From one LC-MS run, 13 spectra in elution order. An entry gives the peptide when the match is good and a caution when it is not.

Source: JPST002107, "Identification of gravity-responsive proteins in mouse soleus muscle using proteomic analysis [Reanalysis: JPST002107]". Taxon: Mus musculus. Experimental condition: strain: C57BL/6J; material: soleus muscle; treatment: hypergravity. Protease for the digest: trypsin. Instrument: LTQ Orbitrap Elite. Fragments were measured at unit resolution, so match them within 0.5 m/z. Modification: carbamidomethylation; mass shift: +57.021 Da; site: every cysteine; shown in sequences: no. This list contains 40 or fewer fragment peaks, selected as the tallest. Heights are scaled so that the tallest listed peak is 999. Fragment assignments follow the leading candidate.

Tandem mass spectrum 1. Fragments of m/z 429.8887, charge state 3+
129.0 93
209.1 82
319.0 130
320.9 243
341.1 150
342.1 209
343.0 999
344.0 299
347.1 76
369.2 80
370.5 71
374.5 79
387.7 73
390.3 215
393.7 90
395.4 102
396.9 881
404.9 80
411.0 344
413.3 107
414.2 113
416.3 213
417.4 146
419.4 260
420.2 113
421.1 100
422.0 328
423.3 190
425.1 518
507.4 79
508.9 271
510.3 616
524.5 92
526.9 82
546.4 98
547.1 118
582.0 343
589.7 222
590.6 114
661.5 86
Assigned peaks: none made
Leading candidate: unassigned

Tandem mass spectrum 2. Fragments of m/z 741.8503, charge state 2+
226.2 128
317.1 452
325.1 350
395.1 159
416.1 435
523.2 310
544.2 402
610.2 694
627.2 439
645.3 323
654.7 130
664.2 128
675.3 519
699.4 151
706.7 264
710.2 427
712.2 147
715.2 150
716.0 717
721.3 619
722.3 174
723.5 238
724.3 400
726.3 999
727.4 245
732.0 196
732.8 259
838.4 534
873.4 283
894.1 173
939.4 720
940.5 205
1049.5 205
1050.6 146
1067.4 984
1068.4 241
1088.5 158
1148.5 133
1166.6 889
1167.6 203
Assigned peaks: none made
Leading candidate: unknown

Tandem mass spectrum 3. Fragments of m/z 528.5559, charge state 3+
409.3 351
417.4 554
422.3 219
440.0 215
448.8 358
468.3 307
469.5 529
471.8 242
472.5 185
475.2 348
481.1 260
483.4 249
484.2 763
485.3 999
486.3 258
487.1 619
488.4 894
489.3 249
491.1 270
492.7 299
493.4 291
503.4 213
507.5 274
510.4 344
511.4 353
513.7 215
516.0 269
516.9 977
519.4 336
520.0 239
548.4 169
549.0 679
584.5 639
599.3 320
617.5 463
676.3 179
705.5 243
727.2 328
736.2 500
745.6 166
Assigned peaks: none made
Leading candidate: not identified

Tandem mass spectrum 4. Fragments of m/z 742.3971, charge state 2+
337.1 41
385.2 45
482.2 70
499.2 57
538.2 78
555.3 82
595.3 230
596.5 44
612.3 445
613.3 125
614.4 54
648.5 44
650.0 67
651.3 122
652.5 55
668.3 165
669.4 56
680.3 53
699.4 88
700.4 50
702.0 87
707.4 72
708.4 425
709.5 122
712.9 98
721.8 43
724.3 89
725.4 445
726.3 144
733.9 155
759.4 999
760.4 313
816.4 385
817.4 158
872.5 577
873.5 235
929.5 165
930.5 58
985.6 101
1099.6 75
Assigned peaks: 555.3 is y5, 929.5 is b7, 1099.6 is b9, 930.5 is b7 iso1
Leading candidate: ECLRCLPGLLPR
Certainty: 55%
Alternatives: nothing close

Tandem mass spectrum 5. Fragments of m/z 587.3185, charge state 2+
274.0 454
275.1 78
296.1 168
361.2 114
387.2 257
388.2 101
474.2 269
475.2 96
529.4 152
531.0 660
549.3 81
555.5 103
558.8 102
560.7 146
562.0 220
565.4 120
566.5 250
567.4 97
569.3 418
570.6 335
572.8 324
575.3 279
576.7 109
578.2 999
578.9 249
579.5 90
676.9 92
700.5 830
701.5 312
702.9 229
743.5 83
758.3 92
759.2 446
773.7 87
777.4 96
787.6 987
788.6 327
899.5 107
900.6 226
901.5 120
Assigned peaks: 700.5 is y6, 787.6 is y7, 900.6 is y8, 531.0 is y9^2+, 274.0 is b2, 387.2 is b3, 474.2 is b4, 899.5 is b8, 758.3 is a7, 578.2 is p-H2O^2+, 475.2 is b4 iso1, 701.5 is y6 iso1, 788.6 is y7 iso1, 901.5 is y8 iso1
Leading candidate: [Acetyl]-ACLSPSQLKK
Certainty: 90%
Alternatives: nothing close
Elemental formula: C50H88N14O16S
Backbone bonds with an ion: 5 of 9

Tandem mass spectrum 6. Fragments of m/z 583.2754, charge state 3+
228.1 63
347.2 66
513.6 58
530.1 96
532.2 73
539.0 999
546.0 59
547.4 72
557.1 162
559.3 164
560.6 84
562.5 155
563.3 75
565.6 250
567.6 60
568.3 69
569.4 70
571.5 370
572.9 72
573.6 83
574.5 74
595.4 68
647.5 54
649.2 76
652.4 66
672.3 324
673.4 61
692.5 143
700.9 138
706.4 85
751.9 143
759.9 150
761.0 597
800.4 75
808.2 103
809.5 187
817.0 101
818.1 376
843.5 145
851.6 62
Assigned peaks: none made
Leading candidate: none found

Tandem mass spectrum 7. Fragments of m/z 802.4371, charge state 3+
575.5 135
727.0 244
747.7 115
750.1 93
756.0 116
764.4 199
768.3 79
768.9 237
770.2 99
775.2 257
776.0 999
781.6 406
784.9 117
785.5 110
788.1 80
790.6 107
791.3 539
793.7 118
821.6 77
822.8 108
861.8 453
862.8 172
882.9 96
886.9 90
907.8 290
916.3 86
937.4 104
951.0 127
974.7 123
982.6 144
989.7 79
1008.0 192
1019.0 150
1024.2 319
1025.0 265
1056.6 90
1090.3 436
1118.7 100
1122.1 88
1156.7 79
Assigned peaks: 575.5 is y5, 747.7 is y7, 861.8 is y8, 989.7 is y9, 1118.7 is y10, 822.8 is y15^2+, 886.9 is y16^2+, 937.4 is y17^2+, 916.3 is b17^2+, 1156.7 is b11-H2O, 862.8 is y8 iso1
Leading candidate: QVASM[Oxidation]TKPTTIIEKNGDTITIK
Certainty: 90%
Alternatives: nothing close
Elemental formula: C103H181N27O36S
Backbone bonds with an ion: 8 of 21

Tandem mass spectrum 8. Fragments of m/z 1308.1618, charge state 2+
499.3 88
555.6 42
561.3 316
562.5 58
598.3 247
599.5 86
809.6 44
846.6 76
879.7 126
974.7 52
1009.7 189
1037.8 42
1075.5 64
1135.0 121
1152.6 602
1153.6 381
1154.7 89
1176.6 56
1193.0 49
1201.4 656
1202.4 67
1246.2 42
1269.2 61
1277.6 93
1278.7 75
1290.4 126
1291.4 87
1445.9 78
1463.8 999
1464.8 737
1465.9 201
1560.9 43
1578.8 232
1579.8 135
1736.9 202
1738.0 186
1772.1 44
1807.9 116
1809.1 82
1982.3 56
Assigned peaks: none made
Leading candidate: not identified

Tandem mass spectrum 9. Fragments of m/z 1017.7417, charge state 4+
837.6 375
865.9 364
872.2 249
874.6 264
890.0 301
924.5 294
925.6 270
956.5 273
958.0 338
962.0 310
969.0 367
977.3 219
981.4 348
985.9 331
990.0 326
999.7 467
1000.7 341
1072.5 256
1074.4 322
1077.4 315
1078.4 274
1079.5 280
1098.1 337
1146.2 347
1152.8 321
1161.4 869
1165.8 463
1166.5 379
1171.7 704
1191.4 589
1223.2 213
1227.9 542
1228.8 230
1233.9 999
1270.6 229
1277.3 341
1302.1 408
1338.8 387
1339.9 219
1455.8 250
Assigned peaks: 837.6 is y7, 924.5 is y8, 1166.5 is y10, 1338.8 is y12, 874.6 is y16^2+, 1077.4 is y19^2+, 872.2 is y22^3+, 1098.1 is y29^3+, 1171.7 is y31^3+, 1072.5 is b9, 1455.8 is b13, 890.0 is b15^2+, 1079.5 is b18^2+, 1161.4 is b19^2+, 1339.9 is y12 iso1
Leading candidate: [Acetyl]-AKEWGYASHNGPDHWHELYPIAKGDNQSPIELHTK
Certainty: 90%
Alternatives: nothing close
Elemental formula: C184H263N51O55
Backbone bonds with an ion: 12 of 34

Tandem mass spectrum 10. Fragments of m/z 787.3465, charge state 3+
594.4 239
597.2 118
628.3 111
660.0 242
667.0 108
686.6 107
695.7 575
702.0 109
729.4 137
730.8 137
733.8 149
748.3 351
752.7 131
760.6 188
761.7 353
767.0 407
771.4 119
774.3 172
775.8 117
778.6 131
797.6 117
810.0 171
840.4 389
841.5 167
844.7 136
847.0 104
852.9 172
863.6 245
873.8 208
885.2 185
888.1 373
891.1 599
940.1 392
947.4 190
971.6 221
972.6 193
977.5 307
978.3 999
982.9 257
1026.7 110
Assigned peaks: none made
Leading candidate: unknown

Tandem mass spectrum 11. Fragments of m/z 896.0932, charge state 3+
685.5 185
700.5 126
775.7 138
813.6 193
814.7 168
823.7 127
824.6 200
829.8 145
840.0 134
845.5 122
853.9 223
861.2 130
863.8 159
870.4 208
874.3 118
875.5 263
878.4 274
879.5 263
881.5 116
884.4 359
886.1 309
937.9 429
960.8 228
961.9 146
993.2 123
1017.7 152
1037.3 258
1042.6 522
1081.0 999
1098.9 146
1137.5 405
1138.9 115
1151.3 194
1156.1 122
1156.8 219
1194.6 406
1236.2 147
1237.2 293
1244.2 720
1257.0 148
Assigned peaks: none made
Leading candidate: unidentified

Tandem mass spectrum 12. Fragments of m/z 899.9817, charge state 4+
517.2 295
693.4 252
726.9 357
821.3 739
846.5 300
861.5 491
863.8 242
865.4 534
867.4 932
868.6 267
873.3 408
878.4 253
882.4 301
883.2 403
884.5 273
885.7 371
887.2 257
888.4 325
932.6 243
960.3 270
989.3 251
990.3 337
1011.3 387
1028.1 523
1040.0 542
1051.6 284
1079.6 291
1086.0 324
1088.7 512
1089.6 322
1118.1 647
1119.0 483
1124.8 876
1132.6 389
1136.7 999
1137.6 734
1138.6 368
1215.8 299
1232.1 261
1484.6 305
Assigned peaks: 517.2 is y5, 861.5 is y8, 932.6 is y9, 1079.6 is y10, 1136.7 is y11, 888.4 is y18^2+, 1011.3 is b20^2+, 1040.0 is b21^2+, 1484.6 is b30^2+, 1137.6 is y11 iso1
Leading candidate: LIASVADDEAAVPNNKITVVGVGQVGM[Oxidation]ACAISILGK
Certainty: 90%
Alternatives: nothing close
Elemental formula: C155H266N42O51S2
Backbone bonds with an ion: 9 of 35

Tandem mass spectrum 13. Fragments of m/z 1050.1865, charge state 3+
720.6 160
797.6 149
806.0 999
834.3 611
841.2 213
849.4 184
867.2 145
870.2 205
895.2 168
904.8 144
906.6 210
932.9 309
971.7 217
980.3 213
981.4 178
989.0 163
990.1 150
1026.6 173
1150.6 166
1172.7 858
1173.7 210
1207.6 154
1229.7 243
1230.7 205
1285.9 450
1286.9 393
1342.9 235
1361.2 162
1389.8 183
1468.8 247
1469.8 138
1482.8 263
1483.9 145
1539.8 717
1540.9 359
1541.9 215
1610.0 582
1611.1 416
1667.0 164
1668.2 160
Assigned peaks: none made
Leading candidate: unassigned